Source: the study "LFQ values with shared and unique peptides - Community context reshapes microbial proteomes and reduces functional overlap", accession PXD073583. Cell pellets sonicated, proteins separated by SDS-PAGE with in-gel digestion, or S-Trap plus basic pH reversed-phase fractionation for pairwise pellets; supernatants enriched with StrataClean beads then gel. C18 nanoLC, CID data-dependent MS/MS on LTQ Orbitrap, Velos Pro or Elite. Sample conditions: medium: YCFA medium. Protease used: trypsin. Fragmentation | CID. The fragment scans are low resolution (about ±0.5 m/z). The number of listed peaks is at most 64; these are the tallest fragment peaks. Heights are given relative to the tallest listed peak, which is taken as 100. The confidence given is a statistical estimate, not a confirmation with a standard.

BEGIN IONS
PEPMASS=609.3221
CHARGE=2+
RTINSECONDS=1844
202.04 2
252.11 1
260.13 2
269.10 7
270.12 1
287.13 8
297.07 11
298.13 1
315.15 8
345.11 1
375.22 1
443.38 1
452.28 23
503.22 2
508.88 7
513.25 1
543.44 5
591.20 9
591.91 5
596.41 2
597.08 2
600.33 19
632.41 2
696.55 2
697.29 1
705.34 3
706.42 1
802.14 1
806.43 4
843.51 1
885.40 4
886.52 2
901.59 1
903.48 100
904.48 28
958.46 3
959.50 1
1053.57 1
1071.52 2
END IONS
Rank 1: GGSLPTTTQDLK (near certain)
Mods: none
Share of listed intensity explained: 85%
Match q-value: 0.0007
Species: Butyrivibrio fibrisolvens
Observed mass: 1216.630 Da
Residues the ladder does not order: G1-S3
Annotated peaks: y2 260.13; y3 375.22; y4 503.22; y6 705.34; y7 806.43; y8 903.48; y8^2+ 452.28; y9^2+ 508.88; b4 315.15; b6 513.25; b10 958.46; b11 1071.52; y8-18 885.40; y10-18^2+ 543.44; b4-18 297.07; b7-18 596.41; a4 287.13; precursor-18^2+ 600.33; y6 isotope 706.42; y8 isotope 904.48; b10 isotope 959.50